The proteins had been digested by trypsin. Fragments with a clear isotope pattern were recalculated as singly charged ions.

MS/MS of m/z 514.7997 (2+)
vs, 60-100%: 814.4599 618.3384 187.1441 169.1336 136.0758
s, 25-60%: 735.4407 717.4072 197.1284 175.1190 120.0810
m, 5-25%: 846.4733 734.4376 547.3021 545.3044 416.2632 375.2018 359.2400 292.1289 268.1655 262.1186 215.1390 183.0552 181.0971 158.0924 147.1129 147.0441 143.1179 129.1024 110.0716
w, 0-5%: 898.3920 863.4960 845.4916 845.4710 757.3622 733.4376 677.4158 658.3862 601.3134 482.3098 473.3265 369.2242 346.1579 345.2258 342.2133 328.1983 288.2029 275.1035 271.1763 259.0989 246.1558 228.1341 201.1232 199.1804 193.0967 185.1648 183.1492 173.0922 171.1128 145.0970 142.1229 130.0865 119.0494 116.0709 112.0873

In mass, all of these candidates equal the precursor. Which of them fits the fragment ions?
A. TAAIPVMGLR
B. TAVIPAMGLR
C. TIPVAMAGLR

C, which is TIPVAMAGLR. For the b and y ions, the match counts are 4 for A, 5 for B and 9 for C.

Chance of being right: 0.99
Peaks accounted for: 112.0873 -> imm(R-NH3), 143.1179 -> VA-CO internal, 158.0924 -> y1-NH3, 171.1128 -> VA internal, 175.1190 -> y1, 187.1441 -> a2, 197.1284 -> b2-H2O, 215.1390 -> b2, 268.1655 -> PVA internal, 271.1763 -> y2-NH3, 288.2029 -> y2, 328.1983 -> y3-NH3, 345.2258 -> y3, 416.2632 -> y4, 547.3021 -> y5, 601.3134 -> y6-NH3, 618.3384 -> y6, 717.4072 -> y7, 814.4599 -> y8